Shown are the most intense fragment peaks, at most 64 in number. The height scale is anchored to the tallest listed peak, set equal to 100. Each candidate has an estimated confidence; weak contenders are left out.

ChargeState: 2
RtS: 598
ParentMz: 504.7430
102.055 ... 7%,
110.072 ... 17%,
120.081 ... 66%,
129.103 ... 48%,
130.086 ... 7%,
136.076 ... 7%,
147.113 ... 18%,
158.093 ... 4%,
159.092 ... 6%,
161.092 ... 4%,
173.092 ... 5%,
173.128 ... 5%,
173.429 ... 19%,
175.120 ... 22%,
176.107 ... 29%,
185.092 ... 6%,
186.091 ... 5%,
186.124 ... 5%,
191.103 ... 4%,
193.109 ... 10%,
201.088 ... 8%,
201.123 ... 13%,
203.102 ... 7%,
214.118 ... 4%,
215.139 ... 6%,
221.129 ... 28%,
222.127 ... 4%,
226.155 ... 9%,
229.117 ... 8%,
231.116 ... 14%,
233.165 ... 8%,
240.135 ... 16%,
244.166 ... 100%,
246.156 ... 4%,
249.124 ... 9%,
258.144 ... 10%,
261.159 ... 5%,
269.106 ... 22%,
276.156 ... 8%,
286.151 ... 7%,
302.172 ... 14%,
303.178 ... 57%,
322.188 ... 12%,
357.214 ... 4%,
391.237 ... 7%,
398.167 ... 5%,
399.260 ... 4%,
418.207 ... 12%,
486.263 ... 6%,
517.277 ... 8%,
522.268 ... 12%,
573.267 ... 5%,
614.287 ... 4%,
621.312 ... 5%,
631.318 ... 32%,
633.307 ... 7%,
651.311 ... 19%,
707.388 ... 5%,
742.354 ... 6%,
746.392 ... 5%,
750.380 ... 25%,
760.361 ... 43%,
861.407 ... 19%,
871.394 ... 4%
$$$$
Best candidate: FTENVDQR (99%)
Modifications: none; Chemical formula: C42H65N13O16; Calculated monoisotopic mass: 1007.4672 Da; Precursor error: +4.2 ppm; Share of listed intensity explained: 38%; Cleavages seen: 7 of 7; Specificity: one end was not made by the enzyme; Order not shown by the fragments: none
Peak identities: imm E at 102.055; imm F at 120.081; y1-NH3 at 158.093; y1 at 175.120; a2 at 221.129; b2-H2O at 231.116; b2 at 249.124; y2-NH3 at 286.151; y2 at 303.178; y3 at 418.207; y4 at 517.277; b5-H2O at 573.267; y5-NH3 at 614.287; y5 at 631.318; y6-H2O at 742.354; y6 at 760.361; y7 at 861.407

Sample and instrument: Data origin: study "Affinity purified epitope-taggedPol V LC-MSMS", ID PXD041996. The sample originates from Arabidopsis thaliana. Sample conditions: strain: T87 cell line; material: cultured cells; genotype: stably expressing 3xFLAG-10xHis-NRPE1 and GFP; extract: anti-FLAG affinity purified Pol V complex; medium: JPL3 medium. Digestion was done with trypsin. The fragmentation method was HCD, and the measurements were made on Q Exactive.